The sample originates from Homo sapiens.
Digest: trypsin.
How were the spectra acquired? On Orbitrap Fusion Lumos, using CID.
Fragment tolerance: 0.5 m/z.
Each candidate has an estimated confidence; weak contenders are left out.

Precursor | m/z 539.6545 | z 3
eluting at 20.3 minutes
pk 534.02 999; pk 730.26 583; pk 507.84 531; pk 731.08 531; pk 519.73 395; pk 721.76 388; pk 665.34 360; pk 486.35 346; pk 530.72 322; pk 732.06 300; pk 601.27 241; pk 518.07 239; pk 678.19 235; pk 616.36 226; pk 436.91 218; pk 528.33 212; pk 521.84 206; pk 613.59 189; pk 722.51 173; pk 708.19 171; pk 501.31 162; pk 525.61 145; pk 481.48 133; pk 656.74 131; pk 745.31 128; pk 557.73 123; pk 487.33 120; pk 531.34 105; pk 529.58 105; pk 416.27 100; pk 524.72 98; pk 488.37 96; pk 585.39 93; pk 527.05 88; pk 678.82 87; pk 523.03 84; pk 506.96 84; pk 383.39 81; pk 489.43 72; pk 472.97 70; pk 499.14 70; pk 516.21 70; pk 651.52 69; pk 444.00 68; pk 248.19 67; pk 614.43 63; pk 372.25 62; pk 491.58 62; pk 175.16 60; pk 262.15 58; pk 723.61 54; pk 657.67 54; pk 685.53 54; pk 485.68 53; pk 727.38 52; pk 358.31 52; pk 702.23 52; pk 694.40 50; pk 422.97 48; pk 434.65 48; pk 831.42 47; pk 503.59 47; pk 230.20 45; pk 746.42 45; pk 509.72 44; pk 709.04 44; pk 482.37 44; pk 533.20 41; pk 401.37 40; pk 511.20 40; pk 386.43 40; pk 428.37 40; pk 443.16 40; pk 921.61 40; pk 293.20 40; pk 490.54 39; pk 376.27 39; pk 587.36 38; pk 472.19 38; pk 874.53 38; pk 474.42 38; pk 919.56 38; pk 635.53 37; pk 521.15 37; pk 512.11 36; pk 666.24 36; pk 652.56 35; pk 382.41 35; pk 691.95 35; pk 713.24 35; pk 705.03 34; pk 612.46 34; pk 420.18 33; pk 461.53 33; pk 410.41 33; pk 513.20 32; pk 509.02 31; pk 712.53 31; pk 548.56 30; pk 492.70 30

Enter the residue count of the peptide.
Length: 9 residues.

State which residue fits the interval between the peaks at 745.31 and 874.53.
Gap: 129.22 | Match: glutamate (E) | Residue mass: 129.04

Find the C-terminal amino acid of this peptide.
R, that is, arginine.

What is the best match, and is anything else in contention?
(tmt)-RK(tmt)EEAEQLR
ID confidence: almost certain, 98%

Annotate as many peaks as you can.
y1+ 175.16
y3+ 416.27
b3++ 436.91
b4++ 501.31
p-H2O+++ 534.02
b6++ 601.27
y5+ or y8++ 616.36
b7++ 665.34
b8++ 721.76
y6+ 745.31
y6+ isotope 746.42
y7+ 874.53

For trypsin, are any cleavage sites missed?
Missed sites: 2, after R1 and K2.

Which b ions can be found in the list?
b3, b4, b6, b7 and b8.

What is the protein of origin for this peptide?
Inner centromere protein (INCENP, Q9NQS7), residues 547 to 555.

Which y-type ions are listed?
y1, y3, y6 and y7.